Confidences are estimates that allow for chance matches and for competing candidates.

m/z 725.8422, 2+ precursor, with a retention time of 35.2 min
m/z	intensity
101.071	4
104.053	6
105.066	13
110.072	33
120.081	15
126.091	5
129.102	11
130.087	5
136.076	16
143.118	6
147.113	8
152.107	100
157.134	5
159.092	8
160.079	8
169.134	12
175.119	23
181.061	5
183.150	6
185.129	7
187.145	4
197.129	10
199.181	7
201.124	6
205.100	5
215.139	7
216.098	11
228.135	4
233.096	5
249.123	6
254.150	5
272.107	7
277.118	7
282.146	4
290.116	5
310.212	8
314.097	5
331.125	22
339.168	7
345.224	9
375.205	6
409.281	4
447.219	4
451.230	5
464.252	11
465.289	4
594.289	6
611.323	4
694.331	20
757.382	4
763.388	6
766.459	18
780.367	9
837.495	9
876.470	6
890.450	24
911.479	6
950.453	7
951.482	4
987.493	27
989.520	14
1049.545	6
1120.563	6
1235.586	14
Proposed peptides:
1. SQDMVK[+68.0262]GWFER	firm, 99%
Modifications: crotonylation on K6; Formula: C65H95N17O19S; Theoretical neutral mass: 1449.6711 Da; Protein match: 1-(5-phosphoribosyl)-5-[(5-phosphoribosylamino)methylideneamino] imidazole-4-carboxamide isomerase (hisA, P10371); Organism: Escherichia coli; Residues the ladder does not order: S1-Q2, G7-W8, F9-E10
Annotation: 890.450 y6+, 175.119 y1+, 331.125 b3+, 694.331 y5+, 120.081 F immonium, 989.520 y7+, 1235.586 y9+, 216.098 b2+, 159.092 W immonium, 1120.563 y8+, 104.053 M immonium, 451.230 y3+, 314.097 b3-NH3+, 101.071 Q immonium

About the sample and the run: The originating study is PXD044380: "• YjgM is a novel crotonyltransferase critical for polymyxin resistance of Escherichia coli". In terms of species, the sample is from Escherichia coli. Experimental condition: material: whole-cell protein; genotype: wild type; extract: crotonyl-lysine peptide enrichment. Digestion enzyme: trypsin. Which instrument and fragmentation? Q Exactive and HCD.